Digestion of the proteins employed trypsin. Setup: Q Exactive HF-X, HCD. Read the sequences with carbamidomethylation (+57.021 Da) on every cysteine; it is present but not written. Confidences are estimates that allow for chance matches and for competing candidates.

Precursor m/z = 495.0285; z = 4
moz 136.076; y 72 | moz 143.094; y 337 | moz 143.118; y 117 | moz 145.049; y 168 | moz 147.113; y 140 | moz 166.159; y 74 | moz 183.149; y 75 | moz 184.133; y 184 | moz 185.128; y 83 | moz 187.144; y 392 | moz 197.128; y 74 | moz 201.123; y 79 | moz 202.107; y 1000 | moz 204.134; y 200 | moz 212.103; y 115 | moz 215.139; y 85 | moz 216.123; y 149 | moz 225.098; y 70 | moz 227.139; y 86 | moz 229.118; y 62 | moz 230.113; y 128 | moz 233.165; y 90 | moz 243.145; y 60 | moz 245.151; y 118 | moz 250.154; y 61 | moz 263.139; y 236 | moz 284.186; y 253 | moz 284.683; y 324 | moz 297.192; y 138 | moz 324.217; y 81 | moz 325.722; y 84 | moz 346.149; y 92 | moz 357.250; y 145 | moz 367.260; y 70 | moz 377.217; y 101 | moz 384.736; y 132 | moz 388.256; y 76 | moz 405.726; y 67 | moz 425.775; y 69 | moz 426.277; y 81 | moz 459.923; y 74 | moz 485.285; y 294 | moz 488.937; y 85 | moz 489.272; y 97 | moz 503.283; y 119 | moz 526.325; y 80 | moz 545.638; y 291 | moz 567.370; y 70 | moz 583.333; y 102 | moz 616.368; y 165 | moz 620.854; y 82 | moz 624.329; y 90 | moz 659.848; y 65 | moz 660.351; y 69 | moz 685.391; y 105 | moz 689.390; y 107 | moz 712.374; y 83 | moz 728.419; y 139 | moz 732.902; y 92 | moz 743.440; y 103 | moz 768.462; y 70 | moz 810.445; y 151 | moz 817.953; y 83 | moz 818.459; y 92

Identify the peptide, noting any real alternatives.
1. GATLGLSHGFLLGHLDALGK	very high, 99%

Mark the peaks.
y16^3 545.638; y2 204.134; y6 616.368; y8 810.445; y1 147.113; b3 230.113; y5 503.283; b3-H2O 212.103; y13^2 689.390; y17^3 583.333; y7^2 377.217; y14^3 M+1 489.272; y14^2 732.902; y16^2 M+1 818.459; y14^3 488.937; y16^2 817.953; y12^2 620.854; y4 388.256; y13^3 459.923; y8^2 405.726

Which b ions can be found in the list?
b3.

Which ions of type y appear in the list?
y1, y2, y4, y5, y6, y7, y8, y12, y13, y14, y16 and y17.

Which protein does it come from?
Acetohydroxy-acid reductoisomerase (Esi_0021_0135, D7FQZ4), residues 199 to 218.